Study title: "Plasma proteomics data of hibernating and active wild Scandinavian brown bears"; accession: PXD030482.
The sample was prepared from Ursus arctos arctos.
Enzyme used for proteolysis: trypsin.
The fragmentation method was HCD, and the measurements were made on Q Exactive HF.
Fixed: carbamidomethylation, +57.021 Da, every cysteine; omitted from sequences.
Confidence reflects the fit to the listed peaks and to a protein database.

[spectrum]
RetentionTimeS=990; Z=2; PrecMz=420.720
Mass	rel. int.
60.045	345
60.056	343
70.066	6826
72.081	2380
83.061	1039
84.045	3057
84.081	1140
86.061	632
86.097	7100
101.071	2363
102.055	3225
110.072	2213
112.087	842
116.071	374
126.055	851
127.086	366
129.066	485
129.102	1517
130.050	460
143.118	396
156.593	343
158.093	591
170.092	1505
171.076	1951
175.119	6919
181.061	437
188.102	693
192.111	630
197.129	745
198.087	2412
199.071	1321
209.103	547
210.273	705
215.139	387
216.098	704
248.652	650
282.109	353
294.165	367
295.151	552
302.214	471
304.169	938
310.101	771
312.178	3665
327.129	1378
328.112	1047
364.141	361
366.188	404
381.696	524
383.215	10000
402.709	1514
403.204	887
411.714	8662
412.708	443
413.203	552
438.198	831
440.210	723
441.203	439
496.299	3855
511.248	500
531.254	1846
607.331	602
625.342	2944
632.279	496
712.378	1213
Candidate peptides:
1) QSEIAHR - almost certain, 99%
Modifications: none
Elemental formula: C34H57N13O12
Calculated mass: 839.4250 Da
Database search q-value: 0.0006
Observed mass: 839.425 Da
Peptide ends: one end was not made by the enzyme
Order not fixed by the main ion series: none
Ions assigned: {"imm S": 60.045, "imm E-H2O": 84.045, "imm L/I": 86.097, "a1": 101.071, "imm E": 102.055, "imm H": 110.072, "imm R-NH3": 112.087, "y1-NH3": 158.093, "y1": 175.119, "a2": 188.102, "b2-H2O": 198.087, "b2-NH3": 199.071, "internal-AH": 209.103, "b2": 216.098, "y4(2+)": 248.652, "y2-H2O": 294.165, "y2-NH3": 295.151, "y5-H2O(2+)": 304.169, "y2": 312.178, "b3-H2O": 327.129, "b3-NH3": 328.112, "y3-NH3": 366.188, "y3": 383.215, "parent-H2O(2+)": 411.714, "b4-H2O": 440.210, "y4": 496.299, "b5-H2O": 511.248, "y5-H2O": 607.331, "y5": 625.342, "y6": 712.378}